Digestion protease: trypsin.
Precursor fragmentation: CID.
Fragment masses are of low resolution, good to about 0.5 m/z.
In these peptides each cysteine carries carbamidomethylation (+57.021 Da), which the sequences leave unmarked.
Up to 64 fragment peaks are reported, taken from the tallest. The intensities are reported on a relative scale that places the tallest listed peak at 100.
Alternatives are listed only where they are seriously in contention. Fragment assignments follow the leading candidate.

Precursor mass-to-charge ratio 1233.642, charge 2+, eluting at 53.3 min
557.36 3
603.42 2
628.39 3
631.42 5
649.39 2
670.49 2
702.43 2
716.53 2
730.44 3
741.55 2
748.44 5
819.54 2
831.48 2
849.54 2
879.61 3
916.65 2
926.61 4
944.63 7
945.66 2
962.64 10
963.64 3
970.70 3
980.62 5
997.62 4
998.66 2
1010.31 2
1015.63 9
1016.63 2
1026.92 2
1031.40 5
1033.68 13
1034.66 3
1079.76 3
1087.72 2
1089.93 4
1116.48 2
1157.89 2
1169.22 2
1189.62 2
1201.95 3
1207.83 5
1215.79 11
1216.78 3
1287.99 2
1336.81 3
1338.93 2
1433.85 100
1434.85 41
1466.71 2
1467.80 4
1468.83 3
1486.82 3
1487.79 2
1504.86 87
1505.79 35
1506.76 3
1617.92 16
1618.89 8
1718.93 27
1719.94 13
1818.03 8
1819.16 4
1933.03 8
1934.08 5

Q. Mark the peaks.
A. 603.42 y5, 716.53 y6 +I, 879.61 y7 +Y, 980.62 y8 +T, 1079.76 y9 +V, 1207.83 y10 +Q, 1336.81 y11 +E, 1433.85 y12 +P, 1504.86 y13 +A, 1617.92 y14 +I, 1718.93 y15 +T, 1818.03 y16 +V, 1933.03 y17 +D, 1087.72 y19^2 +LK, 649.39 b5, 748.44 b6 +V, 849.54 b7 +T, 962.64 b8 +I, 1033.68 b9 +A, 1189.62 y10-18, 631.42 b5-18, 730.44 b6-18, 831.48 b7-18, 944.63 b8-18, 1015.63 b9-18, 1034.66 b9+i, 1434.85 y12+i, 1505.79 y13+i, 1618.89 y14+i, 1719.94 y15+i, 1819.16 y16+i, 1934.08 y17+i

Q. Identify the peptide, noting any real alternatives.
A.
1. EYLKDVTIAPEQVTYIVEEAR: 0.99

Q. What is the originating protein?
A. Mg-protoporphyrin IX chelatase (CHLRE_05g242000v5, A8I531), residues 332 to 352.

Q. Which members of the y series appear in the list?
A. y5, y6, y7, y8, y9, y10, y11, y12, y13, y14, y15, y16, y17 and y19.

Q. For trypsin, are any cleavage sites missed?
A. Cleavage did not occur after K4; the total is 1.

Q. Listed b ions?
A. b5, b6, b7, b8 and b9.